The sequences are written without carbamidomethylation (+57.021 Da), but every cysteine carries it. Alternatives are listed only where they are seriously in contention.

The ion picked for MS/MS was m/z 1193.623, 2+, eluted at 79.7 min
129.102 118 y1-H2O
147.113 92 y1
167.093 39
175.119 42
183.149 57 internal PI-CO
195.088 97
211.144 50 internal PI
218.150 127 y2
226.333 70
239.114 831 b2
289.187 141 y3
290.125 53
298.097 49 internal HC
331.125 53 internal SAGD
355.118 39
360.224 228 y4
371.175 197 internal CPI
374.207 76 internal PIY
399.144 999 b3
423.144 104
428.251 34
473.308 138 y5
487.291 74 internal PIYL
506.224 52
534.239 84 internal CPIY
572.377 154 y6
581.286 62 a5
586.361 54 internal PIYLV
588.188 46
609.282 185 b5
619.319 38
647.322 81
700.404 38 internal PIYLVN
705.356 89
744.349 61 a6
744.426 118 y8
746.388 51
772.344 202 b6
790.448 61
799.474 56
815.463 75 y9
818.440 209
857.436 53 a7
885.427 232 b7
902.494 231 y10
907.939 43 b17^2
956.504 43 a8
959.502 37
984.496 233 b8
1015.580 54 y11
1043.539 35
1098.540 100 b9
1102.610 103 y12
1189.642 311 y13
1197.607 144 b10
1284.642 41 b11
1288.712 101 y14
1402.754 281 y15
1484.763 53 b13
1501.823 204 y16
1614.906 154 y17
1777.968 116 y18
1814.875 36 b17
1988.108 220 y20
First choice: THCPIYLVNVSSISAGDVIAAAK
Match confidence: 99%
Modifications: only the fixed ones
Share of listed intensity explained: 85%
Source protein: Dihydropyrimidinase-related protein 5 (Dpysl5, Q9JHU0)
Protein positions: 239-261
Protein's organism: Rattus norvegicus
Stretches of unproven order: T1-H2, P4-I5, G16-D17

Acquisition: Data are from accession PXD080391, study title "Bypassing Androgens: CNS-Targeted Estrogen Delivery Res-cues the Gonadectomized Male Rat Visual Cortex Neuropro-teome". Species: Rattus norvegicus. Sample conditions: strain: Brown Norway; material: visual cortex. Protein cleavage by trypsin. Spectrometer: Orbitrap Exploris 480.